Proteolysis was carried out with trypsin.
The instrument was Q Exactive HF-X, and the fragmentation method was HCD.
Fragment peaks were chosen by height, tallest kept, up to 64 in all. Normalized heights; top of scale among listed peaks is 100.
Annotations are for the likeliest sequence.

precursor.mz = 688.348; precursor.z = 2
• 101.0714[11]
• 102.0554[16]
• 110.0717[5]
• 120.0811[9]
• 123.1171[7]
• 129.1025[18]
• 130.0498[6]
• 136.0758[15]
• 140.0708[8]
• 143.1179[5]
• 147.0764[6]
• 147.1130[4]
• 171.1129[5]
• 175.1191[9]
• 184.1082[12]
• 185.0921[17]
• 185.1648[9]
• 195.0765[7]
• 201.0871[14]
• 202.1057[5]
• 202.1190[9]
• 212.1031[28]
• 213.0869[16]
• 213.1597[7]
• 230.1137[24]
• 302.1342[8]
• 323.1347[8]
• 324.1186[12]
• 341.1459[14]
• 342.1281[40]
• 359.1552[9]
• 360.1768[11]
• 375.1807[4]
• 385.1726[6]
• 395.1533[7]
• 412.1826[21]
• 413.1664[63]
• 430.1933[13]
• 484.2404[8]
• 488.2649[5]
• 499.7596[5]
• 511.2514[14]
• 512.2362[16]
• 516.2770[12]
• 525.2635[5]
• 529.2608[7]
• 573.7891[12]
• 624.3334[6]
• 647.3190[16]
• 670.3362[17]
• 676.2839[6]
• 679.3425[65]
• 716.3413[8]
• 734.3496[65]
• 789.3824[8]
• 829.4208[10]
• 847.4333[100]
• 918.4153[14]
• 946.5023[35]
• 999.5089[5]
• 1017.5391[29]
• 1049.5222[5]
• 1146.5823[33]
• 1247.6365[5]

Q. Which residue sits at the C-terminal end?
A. That is aspartate (D).

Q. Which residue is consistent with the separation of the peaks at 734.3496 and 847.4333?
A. gap=113.0837; residue=leucine or isoleucine (L/I); residue mass=113.0841

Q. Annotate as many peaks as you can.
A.
y5 647.32
y6 734.35
y7 847.43
y8 946.50
y9 1017.54
y10 1146.58
y10++ 573.79
y11 1247.64
b2 230.11
b3 359.16
b4 430.19
b5 529.26
y6-H2O 716.34
y7-H2O 829.42
b2-H2O 212.10
b2-NH3 213.09
b3-H2O 341.15
b3-NH3 342.13
b4-H2O 412.18
b4-NH3 413.17
b5-H2O 511.25
b5-NH3 512.24
b6-H2O 624.33
a1 101.07
a2 202.12
parent-H2O++ 679.34
internal AV-CO 143.12
internal AV 171.11
internal VL-CO 185.16
internal EA 201.09
internal VL 213.16
internal TEA 302.13
Imm-E 102.06

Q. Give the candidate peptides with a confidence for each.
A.
1. QTEAVLSM[Oxidation]RPID | 90%
2. QTEAVLSMRP[Oxidation]ID | 5%